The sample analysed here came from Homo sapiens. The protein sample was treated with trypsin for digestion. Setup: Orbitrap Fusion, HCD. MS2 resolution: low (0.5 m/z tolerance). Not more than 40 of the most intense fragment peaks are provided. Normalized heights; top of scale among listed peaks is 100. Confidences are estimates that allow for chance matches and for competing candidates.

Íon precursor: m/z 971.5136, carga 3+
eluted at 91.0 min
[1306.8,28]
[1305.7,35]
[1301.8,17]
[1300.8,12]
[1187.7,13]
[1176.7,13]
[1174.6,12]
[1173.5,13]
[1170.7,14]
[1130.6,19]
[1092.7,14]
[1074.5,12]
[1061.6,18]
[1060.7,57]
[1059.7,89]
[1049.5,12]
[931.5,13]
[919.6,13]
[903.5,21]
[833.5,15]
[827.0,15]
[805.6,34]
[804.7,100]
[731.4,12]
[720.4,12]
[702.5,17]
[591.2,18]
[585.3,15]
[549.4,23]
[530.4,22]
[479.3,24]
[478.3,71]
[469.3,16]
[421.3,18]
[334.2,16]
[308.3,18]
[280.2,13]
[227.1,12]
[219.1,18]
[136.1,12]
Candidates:
  VFSLQSKEEQEPPILQPEIEIPSFK (prob. 99%)
PTMs: none
Elemental formula: C134H210N30O42
Theoretical neutral mass: 2911.5219 Da
Bond coverage: 11 of 24
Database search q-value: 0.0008
Protein match: Histone-lysine N-methyltransferase ASH1L (ASH1L, Q9NR48)
Position in protein: 854-878
Order not shown by the fragments: V1-S3, L4-E8, E9-Q10, P12-I14, P17-E18, P22-K25
Annotation:
219.1,a2
334.2,b3
478.3,y4
479.3,y4 13C
530.4,y9++
591.2,y5
720.4,y6
804.7,y14++
833.5,y7
919.6,b8
1059.7,y9
1060.7,y9 13C
1170.7,y10-NH3
1176.7,b10
1187.7,y10
1300.8,y11
1305.7,b11
1306.8,b11 13C